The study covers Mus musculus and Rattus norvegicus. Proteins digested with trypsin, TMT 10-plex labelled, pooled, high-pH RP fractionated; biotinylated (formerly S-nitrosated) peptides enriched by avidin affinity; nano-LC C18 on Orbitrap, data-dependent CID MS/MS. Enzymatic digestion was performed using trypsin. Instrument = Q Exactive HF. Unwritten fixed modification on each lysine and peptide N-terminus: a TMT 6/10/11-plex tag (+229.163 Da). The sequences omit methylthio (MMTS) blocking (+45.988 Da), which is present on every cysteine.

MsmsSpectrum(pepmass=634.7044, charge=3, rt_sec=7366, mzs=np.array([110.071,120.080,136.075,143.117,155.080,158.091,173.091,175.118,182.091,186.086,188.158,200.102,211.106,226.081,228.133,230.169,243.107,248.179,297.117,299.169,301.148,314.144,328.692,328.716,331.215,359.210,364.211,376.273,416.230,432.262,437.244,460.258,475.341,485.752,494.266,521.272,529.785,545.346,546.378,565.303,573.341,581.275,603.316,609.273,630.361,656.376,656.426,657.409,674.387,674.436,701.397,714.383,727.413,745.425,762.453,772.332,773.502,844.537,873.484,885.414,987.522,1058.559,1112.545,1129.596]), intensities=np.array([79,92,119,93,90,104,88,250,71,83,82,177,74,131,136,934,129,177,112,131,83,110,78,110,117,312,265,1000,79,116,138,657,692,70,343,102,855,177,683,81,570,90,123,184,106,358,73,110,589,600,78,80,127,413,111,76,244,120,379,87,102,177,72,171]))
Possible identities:
1. Q[Deamidated]TITAQNAAVQAVK - 0.99
Modifications: deamidation on Q1
Chemical formula: C77[13C]8H146N20[15N]2O26
Calculated monoisotopic mass: 1901.0988 Da
Mass error: -3.9 ppm
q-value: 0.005
Assignments: 376.27 [y1]; 230.17 [cleaved tag]; 475.34 [y2]; 546.38 [y3]; 460.26 [b2]; 674.44 [y4]; 674.39 [b4]; 573.34 [b3]; 745.43 [b5]; 873.48 [b6]; 656.38 [b4-18]; 359.21 [b1]; 773.50 [y5]; 1058.56 [b8]; 200.10 [int(AQ)]; 545.35 [a3]; 1129.60 [b9]; 228.13 [int(VQ)]; 299.17 [int(AVQ)]; 243.11 [int(QN)]; 727.41 [b5-18]; 844.54 [y6]; 331.22 [a1]; 432.26 [a2]; 657.41 [y4-17]; 314.14 [int(AQN)]; 158.09 [int(NA-28)]; 987.52 [b7]; 155.08 [int(TA-18)]; 173.09 [int(TA)]; 186.09 [int(NA)]; 301.15 [int(TAQ)]; 656.43 [y4-18]